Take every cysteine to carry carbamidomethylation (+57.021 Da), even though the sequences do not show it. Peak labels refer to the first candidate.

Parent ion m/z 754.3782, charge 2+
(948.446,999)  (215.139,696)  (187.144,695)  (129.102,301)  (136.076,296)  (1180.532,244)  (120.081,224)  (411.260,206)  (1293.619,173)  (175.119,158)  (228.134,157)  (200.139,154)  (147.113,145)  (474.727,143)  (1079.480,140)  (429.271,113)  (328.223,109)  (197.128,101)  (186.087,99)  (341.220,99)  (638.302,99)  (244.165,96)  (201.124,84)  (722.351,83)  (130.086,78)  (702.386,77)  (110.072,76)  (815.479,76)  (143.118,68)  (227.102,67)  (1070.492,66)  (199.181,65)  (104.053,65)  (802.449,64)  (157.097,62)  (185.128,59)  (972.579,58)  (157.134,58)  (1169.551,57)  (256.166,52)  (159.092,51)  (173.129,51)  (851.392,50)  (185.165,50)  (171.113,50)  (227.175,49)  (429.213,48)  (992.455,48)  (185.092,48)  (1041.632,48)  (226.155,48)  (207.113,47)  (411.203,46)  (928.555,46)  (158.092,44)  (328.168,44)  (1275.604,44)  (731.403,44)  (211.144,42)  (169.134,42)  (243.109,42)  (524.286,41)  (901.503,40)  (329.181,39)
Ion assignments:
104.05 → imm M
158.09 → y1-NH3
175.12 → y1
187.14 → a2
197.13 → b2-H2O
199.18 → internal IL-CO
215.14 → b2
227.10 → internal PE
227.18 → internal IL
328.22 → b3
411.26 → b4-H2O
429.27 → b4
474.73 → y8++
638.30 → y11-H2O++
722.35 → y6
851.39 → y7
948.45 → y8
1079.48 → y9
1180.53 → y10
1275.60 → y11-H2O
1293.62 → y11
Ranked matches:
#1 TILTMPETMSVER: confident
PTMs: none
Elemental formula: C63H110N16O22S2
Precursor error: -0.2 ppm
Cleavages seen: 7 of 12
Residues whose order the peaks leave open: T1-I2, T8-E12

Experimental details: The peptides result from digestion with trypsin.